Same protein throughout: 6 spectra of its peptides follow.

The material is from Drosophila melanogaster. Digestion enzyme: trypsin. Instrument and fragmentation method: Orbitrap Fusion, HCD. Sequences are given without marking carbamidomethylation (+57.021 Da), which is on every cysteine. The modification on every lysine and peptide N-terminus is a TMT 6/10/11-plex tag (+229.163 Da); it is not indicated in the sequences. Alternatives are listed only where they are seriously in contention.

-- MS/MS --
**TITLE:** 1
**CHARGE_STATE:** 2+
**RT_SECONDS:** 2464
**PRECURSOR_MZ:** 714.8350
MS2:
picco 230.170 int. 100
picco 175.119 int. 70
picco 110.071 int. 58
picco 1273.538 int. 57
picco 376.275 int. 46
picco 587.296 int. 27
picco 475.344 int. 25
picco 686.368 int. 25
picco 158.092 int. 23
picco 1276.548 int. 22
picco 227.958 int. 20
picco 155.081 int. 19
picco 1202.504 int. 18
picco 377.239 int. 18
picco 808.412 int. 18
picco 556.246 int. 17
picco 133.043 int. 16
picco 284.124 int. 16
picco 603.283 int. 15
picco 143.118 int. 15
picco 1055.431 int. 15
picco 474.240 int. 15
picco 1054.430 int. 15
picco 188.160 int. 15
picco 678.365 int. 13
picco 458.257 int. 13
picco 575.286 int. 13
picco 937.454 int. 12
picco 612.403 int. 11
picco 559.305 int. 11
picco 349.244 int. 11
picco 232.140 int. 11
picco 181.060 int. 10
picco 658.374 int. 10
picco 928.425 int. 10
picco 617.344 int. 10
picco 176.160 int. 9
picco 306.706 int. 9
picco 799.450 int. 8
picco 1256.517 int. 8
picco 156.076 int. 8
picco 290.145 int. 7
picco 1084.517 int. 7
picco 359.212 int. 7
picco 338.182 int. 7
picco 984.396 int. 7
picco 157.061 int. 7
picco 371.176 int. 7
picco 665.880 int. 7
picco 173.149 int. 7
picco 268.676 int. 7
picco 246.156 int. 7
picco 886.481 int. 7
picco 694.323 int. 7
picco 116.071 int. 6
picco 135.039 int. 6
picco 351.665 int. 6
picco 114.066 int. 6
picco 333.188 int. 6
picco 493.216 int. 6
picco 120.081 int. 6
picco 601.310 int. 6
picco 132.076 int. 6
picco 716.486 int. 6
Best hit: FATEEECSAR
Posterior probability: 0.99
Fragment ions:
| m/z | ion |
|---|---|
| 120.08 | imm F |
| 133.04 | imm C(cam) |
| 158.09 | y1-17 |
| 175.12 | y1 |
| 230.17 | intact tag |
| 246.16 | y2 |
| 333.19 | y3 |
| 349.24 | a1 |
| 377.24 | b1 |
| 493.22 | y4 |
| 678.37 | b4 |

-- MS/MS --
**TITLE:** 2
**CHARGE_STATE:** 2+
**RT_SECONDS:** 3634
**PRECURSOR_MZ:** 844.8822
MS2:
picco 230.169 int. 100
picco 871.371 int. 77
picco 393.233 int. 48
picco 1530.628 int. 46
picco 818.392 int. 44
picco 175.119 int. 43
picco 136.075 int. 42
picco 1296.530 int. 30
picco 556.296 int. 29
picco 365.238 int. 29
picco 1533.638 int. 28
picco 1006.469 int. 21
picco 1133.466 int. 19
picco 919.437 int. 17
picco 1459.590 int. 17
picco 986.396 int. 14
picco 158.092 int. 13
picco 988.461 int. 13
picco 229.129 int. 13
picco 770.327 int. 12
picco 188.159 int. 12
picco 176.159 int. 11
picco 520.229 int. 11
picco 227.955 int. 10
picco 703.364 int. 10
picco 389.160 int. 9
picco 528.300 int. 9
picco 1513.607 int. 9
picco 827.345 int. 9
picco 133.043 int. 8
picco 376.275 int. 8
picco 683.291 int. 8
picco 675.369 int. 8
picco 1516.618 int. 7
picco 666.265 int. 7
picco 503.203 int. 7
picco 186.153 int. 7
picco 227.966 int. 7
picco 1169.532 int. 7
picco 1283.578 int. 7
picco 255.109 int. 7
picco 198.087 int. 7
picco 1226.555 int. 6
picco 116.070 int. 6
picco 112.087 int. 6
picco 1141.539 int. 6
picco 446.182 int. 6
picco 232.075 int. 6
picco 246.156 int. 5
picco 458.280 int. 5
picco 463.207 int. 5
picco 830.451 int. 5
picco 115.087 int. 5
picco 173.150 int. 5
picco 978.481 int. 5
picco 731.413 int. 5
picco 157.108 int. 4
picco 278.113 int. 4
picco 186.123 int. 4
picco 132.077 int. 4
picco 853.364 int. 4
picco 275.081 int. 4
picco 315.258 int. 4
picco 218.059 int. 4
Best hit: YYFDTSYGGCAR
Posterior probability: 0.99
Fragment ions:
| m/z | ion |
|---|---|
| 112.09 | imm R-17 |
| 133.04 | imm C(cam) |
| 136.08 | imm Y |
| 157.11 | y1-18 |
| 158.09 | y1-17 |
| 175.12 | y1 |
| 218.06 | internal GC |
| 229.13 | y2-17 |
| 230.17 | intact tag |
| 232.08 | internal CA |
| 246.16 | y2 |
| 275.08 | internal GGC |
| 278.11 | internal YGG |
| 365.24 | a1 |
| 389.16 | y3-17 |
| 393.23 | b1 |
| 446.18 | y4-17 |
| 463.21 | y4 |
| 503.20 | y5-17 |
| 520.23 | y5 |
| 528.30 | a2 |
| 556.30 | b2 |
| 666.27 | y6-17 |
| 675.37 | a3 |
| 683.29 | y6 |
| 703.36 | b3 |
| 770.33 | y7 |
| 818.39 | b4 |
| 853.36 | y8-18 |
| 871.37 | y8 |
| 919.44 | b5 |
| 978.48 | a6 |
| 986.40 | y9 |
| 988.46 | b6-18 |
| 1006.47 | b6 |
| 1133.47 | y10 |
| 1141.54 | a7 |
| 1169.53 | b7 |
| 1226.56 | b8 |
| 1283.58 | b9 |
| 1296.53 | y11 |

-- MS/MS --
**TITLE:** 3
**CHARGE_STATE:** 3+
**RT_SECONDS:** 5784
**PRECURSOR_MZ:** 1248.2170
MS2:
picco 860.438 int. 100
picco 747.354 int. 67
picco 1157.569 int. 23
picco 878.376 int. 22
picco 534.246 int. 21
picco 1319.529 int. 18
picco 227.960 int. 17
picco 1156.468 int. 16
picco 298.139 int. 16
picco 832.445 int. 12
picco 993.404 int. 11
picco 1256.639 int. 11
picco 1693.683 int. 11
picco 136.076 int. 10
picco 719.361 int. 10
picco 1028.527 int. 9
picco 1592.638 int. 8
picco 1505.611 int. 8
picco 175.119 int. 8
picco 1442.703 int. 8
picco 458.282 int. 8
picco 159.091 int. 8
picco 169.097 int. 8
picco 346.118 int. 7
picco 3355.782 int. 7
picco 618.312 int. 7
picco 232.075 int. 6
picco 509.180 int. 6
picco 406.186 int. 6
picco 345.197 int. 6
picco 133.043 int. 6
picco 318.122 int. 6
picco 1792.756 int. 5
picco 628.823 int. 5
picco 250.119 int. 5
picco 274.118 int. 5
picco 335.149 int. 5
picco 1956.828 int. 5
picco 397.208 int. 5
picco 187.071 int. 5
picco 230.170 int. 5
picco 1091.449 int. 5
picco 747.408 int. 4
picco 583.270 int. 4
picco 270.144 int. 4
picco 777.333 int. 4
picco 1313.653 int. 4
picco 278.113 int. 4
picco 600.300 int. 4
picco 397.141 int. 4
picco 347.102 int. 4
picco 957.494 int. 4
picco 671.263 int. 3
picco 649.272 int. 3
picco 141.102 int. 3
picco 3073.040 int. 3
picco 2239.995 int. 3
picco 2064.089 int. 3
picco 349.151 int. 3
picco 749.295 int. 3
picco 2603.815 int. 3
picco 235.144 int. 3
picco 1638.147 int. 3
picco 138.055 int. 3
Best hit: DICEIPAEVGECANYVTSWYYDTQDQACR
Posterior probability: 0.99
Fragment ions:
| m/z | ion |
|---|---|
| 133.04 | imm C(cam) |
| 136.08 | imm Y |
| 141.10 | internal PA-28 |
| 159.09 | imm W |
| 169.10 | internal PA |
| 175.12 | y1 |
| 187.07 | internal GE |
| 230.17 | intact tag |
| 232.08 | internal CA |
| 250.12 | internal NY-28 |
| 274.12 | internal SW |
| 278.11 | internal NY |
| 298.14 | internal PAE |
| 318.12 | y2-17 |
| 335.15 | y2 |
| 345.20 | b1 |
| 346.12 | internal CAN |
| 347.10 | internal GEC |
| 349.15 | internal ANY |
| 397.21 | internal PAEV |
| 406.19 | y3 |
| 458.28 | b2 |
| 509.18 | internal CANY |
| 534.25 | y4 |
| 583.27 | internal PAEVGE |
| 600.30 | b3-18 |
| 618.31 | b3 |
| 649.27 | y5 |
| 719.36 | a4 |
| 747.35 | b4 |
| 777.33 | y6 |
| 832.45 | a5 |
| 860.44 | b5 |
| 878.38 | y7 |
| 957.49 | b6 |
| 993.40 | y8 |
| 1028.53 | b7 |
| 1156.47 | y9 |
| 1157.57 | b8 |
| 1256.64 | b9 |
| 1313.65 | b10 |
| 1319.53 | y10 |
| 1442.70 | b11 |
| 1505.61 | y11 |
| 1592.64 | y12 |
| 1693.68 | y13 |
| 1792.76 | y14 |

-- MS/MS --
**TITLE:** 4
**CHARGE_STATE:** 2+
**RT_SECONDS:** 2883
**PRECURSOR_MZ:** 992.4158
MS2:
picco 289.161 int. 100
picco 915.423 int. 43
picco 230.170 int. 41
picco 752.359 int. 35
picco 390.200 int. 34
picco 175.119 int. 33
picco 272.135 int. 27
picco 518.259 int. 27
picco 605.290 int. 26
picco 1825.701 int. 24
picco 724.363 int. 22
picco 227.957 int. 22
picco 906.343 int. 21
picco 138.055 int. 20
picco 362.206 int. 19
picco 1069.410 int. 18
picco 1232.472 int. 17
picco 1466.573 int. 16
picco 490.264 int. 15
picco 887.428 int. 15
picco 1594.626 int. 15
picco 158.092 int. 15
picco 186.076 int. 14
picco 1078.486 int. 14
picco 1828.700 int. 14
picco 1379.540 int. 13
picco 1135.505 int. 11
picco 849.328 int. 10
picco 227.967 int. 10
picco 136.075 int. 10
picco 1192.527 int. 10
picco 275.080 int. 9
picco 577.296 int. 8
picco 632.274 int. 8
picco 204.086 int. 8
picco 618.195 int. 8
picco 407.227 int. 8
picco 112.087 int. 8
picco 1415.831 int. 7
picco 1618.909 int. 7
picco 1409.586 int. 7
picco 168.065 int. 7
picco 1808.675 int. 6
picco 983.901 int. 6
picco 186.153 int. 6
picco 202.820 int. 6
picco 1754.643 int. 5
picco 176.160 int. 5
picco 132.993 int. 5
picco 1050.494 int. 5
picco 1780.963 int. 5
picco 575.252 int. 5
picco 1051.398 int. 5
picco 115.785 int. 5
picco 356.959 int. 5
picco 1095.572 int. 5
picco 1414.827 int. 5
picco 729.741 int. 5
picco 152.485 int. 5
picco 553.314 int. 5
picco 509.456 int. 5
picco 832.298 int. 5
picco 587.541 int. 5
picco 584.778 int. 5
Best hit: CQSFYYGGCGGNDNR
Posterior probability: 0.99
Fragment ions:
| m/z | ion |
|---|---|
| 112.09 | imm R-17 |
| 136.08 | imm Y |
| 158.09 | y1-17 |
| 175.12 | y1 |
| 230.17 | intact tag |
| 272.14 | y2-17 |
| 275.08 | internal GGC |
| 289.16 | y2 |
| 362.21 | a1 |
| 390.20 | b1 |
| 490.26 | a2 |
| 518.26 | b2 |
| 575.25 | y5 |
| 577.30 | a3 |
| 605.29 | b3 |
| 632.27 | y6 |
| 724.36 | a4 |
| 752.36 | b4 |
| 832.30 | y8-17 |
| 849.33 | y8 |
| 887.43 | a5 |
| 906.34 | y9 |
| 915.42 | b5 |
| 983.90 | p-17(2+) |
| 1050.49 | a6 |
| 1051.40 | y10-18 |
| 1069.41 | y10 |
| 1078.49 | b6 |
| 1135.51 | b7 |
| 1192.53 | b8 |
| 1232.47 | y11 |
| 1379.54 | y12 |
| 1409.59 | b10 |
| 1466.57 | y13 |
| 1594.63 | y14 |

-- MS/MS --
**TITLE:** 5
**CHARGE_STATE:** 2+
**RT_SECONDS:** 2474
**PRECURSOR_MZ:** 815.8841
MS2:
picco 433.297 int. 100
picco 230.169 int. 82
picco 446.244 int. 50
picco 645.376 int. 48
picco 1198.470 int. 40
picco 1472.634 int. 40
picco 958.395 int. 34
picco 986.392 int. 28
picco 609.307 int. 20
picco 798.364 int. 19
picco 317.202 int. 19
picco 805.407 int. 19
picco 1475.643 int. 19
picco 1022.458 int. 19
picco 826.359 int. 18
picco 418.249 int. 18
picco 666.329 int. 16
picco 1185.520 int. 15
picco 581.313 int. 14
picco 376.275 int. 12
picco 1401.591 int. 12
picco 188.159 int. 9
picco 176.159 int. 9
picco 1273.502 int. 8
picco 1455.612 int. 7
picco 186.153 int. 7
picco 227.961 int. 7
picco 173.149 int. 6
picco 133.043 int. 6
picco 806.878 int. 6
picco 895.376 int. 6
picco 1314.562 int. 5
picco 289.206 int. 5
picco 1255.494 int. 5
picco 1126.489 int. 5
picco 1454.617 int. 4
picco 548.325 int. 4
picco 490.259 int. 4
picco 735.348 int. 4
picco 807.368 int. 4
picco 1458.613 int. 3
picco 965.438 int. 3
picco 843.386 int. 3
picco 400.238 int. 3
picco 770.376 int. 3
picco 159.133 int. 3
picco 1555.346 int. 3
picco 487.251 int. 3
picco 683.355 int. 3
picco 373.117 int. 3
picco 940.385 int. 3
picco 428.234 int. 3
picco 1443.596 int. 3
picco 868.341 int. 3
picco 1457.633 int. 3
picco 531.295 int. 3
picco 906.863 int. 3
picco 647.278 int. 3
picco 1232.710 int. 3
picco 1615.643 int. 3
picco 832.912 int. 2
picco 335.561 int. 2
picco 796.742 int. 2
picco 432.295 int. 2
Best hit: SEYGCCPDGK
Posterior probability: 0.99
Fragment ions:
| m/z | ion |
|---|---|
| 133.04 | imm C(cam) |
| 230.17 | intact tag |
| 289.21 | a1 |
| 317.20 | b1 |
| 373.12 | internal CPD |
| 376.28 | y1 |
| 418.25 | a2 |
| 428.23 | b2-18 |
| 433.30 | y2 |
| 446.24 | b2 |
| 531.30 | y3-17 |
| 548.33 | y3 |
| 581.31 | a3 |
| 609.31 | b3 |
| 645.38 | y4 |
| 666.33 | b4 |
| 798.36 | a5 |
| 805.41 | y5 |
| 806.88 | p-18(2+) |
| 807.37 | p-17(2+) |
| 826.36 | b5 |
| 958.40 | a6 |
| 965.44 | y6 |
| 986.39 | b6 |
| 1022.46 | y7 |
| 1185.52 | y8 |
| 1198.47 | b8 |
| 1255.49 | b9 |
| 1314.56 | y9 |

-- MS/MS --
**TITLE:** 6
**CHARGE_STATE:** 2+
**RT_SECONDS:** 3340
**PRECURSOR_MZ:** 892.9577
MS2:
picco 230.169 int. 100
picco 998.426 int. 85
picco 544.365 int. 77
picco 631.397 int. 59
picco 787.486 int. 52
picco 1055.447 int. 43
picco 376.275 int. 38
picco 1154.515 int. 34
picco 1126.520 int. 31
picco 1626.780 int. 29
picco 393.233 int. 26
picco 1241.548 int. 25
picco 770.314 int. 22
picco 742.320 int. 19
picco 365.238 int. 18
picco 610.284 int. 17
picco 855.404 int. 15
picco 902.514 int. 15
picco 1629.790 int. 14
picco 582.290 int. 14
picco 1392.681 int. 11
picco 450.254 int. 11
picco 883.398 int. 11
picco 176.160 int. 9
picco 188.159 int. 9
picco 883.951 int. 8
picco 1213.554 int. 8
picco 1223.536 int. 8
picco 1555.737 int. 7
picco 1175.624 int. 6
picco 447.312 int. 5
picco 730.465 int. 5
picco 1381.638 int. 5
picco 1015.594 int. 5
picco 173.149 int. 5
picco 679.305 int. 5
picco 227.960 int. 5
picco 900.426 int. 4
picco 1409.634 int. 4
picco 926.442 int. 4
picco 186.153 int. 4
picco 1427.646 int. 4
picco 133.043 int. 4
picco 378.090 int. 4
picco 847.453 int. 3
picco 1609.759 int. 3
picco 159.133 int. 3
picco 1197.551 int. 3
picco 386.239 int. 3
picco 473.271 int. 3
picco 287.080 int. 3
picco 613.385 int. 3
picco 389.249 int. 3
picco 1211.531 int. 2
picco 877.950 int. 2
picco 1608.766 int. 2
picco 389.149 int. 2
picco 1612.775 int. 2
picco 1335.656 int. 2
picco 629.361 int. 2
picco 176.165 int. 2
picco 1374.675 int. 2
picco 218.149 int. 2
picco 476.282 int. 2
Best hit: YGCCLDGVSPAK
Posterior probability: 0.99
Fragment ions:
| m/z | ion |
|---|---|
| 133.04 | imm C(cam) |
| 230.17 | intact tag |
| 365.24 | a1 |
| 376.28 | y1 |
| 378.09 | internal GCC |
| 389.15 | internal CLD |
| 393.23 | b1 |
| 447.31 | y2 |
| 450.25 | b2 |
| 544.37 | y3 |
| 582.29 | a3 |
| 610.28 | b3 |
| 613.39 | y4-18 |
| 631.40 | y4 |
| 730.47 | y5 |
| 742.32 | a4 |
| 770.31 | b4 |
| 787.49 | y6 |
| 855.40 | a5 |
| 883.40 | b5 |
| 883.95 | p-18(2+) |
| 902.51 | y7 |
| 998.43 | b6 |
| 1015.59 | y8 |
| 1055.45 | b7 |
| 1126.52 | a8 |
| 1154.52 | b8 |
| 1175.62 | y9 |
| 1213.55 | a9 |
| 1223.54 | b9-18 |
| 1241.55 | b9 |
| 1335.66 | y10 |
| 1374.68 | y11-18 |
| 1381.64 | a11 |
| 1392.68 | y11 |
| 1409.63 | b11 |

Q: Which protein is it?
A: Papilin (Ppn, Q868Z9).